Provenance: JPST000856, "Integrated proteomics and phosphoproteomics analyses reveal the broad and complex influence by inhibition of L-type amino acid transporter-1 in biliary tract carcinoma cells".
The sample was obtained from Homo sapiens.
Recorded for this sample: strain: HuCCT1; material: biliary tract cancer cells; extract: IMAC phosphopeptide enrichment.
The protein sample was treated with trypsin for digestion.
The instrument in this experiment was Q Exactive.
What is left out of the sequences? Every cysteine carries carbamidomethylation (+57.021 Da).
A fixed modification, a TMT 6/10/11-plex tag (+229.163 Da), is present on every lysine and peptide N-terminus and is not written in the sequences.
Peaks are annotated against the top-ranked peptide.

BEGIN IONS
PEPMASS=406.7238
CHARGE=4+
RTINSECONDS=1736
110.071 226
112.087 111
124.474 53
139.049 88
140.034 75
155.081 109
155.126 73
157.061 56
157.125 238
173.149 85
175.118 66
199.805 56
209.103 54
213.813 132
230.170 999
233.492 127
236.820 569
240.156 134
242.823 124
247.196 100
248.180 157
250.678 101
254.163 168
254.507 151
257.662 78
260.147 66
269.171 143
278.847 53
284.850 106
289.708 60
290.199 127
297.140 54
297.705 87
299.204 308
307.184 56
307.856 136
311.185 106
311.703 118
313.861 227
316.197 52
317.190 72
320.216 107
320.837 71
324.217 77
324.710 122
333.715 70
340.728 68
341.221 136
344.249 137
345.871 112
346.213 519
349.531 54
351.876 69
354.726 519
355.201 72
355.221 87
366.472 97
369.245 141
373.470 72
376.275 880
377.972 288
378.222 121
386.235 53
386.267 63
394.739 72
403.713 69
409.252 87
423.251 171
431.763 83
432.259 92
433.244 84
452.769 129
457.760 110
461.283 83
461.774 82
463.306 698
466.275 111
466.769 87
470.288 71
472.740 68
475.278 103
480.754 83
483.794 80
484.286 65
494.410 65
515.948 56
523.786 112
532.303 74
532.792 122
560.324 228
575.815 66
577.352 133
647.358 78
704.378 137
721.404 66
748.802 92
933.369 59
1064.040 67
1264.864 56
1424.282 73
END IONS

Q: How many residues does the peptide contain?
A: Length: 10 residues.

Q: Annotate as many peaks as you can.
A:
y1: 376.275
y2: 463.306
y3: 577.352
y5: 721.404
b1: 386.267
b3++: 320.216
b3+++: 213.813
b4++: 403.713
b6++: 480.754
b6+++: 320.837
y3-NH3: 560.324
y4-NH3: 647.358
y5-NH3: 704.378
b3-NH3++: 311.703
b4-H3PO4++: 354.726
b6-H3PO4++: 431.763
b7-H3PO4++: 475.278
b8-H3PO4++: 532.303
b9-H3PO4++: 575.815
imm R-NH3: 112.087
whole tag: 230.170

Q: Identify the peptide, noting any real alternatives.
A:
1. RPRS[+79.9663]PGSNSK 0.99

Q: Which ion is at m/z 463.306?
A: m/z 463.306: y2, the last 2 residues (SK), charge 1+.

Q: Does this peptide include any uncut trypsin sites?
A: 1 left uncut: after R3.

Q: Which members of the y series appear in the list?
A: y1, y2, y3 and y5.

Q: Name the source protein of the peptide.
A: General transcription factor II-I (GTF2I, P78347), residues 671 to 680.